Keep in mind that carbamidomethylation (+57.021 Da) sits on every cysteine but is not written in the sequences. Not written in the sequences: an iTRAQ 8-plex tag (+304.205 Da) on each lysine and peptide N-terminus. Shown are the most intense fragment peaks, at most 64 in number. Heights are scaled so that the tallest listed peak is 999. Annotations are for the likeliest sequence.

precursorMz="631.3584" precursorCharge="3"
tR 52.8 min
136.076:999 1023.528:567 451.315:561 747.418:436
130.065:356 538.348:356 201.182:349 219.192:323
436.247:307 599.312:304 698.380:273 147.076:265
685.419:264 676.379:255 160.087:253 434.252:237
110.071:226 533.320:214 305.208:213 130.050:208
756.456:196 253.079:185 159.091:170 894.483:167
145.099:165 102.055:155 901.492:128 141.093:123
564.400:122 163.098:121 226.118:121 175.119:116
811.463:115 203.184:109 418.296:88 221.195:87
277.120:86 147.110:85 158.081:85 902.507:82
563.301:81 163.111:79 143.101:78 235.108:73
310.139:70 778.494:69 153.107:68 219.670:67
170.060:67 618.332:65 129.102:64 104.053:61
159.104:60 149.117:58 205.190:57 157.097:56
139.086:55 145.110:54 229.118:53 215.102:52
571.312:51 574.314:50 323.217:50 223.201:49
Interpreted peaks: y(1) +K at 451.32; y(2) +S at 538.35; y(3) +F at 685.42; y(4) +A at 756.46; b(1) +E at 434.25; b(2) +V at 533.32; b(4) +VD at 747.42; b(5) +F at 894.48; b(6) +E at 1023.53; E immonium at 102.06
Call: EVVDFEIAFSK (very strong, 99%)
Modifications: only the fixed ones | Molecular formula: C74[13C]14H138N18[15N]2O25 | Calculated monoisotopic mass: 1891.0552 Da | Precursor mass error: -1.0 ppm | Intensity explained: 29% | Bond coverage: 9 of 10 | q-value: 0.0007 | Organism: Penaeus vannamei | Order taken from the database: V3-D4

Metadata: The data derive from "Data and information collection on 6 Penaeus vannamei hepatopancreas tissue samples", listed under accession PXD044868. The sample under study is from Penaeus vannamei. Proteolytic enzyme: trypsin. Acquired on Q Exactive HF.